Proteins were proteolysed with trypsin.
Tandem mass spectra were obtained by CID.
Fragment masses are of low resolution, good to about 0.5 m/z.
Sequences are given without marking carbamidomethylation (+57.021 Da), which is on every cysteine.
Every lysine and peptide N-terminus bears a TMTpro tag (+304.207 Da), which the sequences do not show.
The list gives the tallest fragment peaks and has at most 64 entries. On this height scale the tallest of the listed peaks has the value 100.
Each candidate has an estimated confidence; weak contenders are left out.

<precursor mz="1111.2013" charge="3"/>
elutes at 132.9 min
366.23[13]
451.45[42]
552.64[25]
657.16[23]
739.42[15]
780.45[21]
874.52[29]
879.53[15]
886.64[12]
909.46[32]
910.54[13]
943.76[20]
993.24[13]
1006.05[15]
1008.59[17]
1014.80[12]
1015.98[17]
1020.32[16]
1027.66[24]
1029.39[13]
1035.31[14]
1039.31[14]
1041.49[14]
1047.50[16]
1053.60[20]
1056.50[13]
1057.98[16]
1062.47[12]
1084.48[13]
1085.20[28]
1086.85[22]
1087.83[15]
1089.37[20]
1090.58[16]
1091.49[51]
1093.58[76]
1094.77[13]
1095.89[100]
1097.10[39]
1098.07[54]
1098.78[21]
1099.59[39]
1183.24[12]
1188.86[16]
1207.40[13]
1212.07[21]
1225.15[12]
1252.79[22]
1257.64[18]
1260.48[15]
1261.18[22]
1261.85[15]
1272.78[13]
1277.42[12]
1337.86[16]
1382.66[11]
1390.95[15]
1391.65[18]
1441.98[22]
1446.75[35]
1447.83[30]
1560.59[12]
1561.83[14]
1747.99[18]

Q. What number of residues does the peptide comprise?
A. Length: 23 residues.

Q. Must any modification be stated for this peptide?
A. No reportable modification.

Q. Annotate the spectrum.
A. 451.45 [y1+] | 780.45 [y4+] | 909.46 [y5+] | 1008.59 [y6+] | 886.64 [y12++] | 943.76 [y13++] | 993.24 [y14++] | 739.42 [b4+] | 1260.48 [b8+] | 1446.75 [b10+] | 1560.59 [b11+] | 1212.07 [b18++] | 1390.95 [b21++] | 1027.66 [y15-H2O++] | 1095.89 [b16-H2O++] | 910.54 [y5+ isotope] | 1447.83 [b10+ isotope]

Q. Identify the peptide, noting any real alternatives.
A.
* GTYLGDWYSVNWMEDSDVEDLTK (prob. 0.99)

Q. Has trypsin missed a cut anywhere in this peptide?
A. No site was missed.

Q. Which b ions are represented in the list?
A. b4, b8, b10, b11, b18 and b21.

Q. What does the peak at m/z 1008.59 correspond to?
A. Ion: y6+. m/z: 1008.59. Corresponds to the last 6 residues (VEDLTK), charge 1+.